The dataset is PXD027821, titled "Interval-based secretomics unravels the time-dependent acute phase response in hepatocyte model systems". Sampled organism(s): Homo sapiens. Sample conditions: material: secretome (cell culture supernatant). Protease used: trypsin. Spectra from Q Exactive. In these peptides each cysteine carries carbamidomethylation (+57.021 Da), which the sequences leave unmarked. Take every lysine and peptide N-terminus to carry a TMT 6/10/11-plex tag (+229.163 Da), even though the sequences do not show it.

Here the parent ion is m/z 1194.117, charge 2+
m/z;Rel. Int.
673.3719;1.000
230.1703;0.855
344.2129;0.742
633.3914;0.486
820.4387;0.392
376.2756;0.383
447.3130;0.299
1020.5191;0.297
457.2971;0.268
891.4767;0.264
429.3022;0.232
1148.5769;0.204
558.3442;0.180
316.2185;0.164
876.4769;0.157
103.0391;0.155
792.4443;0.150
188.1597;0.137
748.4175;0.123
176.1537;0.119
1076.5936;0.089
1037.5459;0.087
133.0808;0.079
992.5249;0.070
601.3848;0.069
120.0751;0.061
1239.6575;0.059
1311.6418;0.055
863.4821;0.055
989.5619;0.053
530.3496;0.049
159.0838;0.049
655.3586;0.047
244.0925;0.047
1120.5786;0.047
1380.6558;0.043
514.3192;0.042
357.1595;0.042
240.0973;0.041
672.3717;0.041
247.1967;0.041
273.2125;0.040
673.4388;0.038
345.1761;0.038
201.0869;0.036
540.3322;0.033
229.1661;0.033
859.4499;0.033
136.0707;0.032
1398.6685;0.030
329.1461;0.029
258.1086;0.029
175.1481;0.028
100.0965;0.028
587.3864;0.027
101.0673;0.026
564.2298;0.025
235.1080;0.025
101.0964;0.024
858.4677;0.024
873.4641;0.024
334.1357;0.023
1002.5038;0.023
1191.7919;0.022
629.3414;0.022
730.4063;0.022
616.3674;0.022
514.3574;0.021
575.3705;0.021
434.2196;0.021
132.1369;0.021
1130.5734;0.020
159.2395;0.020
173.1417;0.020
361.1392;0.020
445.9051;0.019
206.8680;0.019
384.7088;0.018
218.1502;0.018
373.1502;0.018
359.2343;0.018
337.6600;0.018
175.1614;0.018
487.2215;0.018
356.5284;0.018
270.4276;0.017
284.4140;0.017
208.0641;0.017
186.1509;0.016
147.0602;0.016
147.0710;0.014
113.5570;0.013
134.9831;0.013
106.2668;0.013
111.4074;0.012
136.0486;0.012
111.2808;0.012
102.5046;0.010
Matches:
* NLTDFAEQYSIQDWAK, probability 0.99
Modifications: only the fixed ones | Formula: C103[13C]8H165N23[15N]2O33 | Taxon: Homo sapiens | Measured neutral mass: 2386.219 Da
Explained peaks: 673.37: b4 | 230.17: intact tag | 344.21: b1 | 633.39: y3 | 820.44: b5 | 376.28: y1 | 447.31: y2 | 1020.52: b7 | 457.30: b2 | 891.48: b6 | 429.30: a2 | 1148.58: b8 | 558.34: b3 | 316.22: a1 | 876.48: y5 | 792.44: a5 | 748.42: y4 | 1076.59: y7 | 992.52: a7 | 1239.66: y8 | 1311.64: b9 | 863.48: a6 | 989.56: y6 | 530.35: a3 | 655.36: b4-H2O | 244.09: int QD | 1120.58: a8 | 1380.66: b10-H2O | 240.10: int EQ-H2O | 201.09: int AE | 540.33: b3-H2O | 859.45: y5-NH3 | 1398.67: b10 | 329.15: int AEQ | 258.11: int EQ | 858.47: y5-H2O | 873.46: b6-H2O | 1002.50: b7-H2O | 730.41: y4-H2O | 616.37: y3-NH3 | 1130.57: b8-H2O | 373.15: int DWA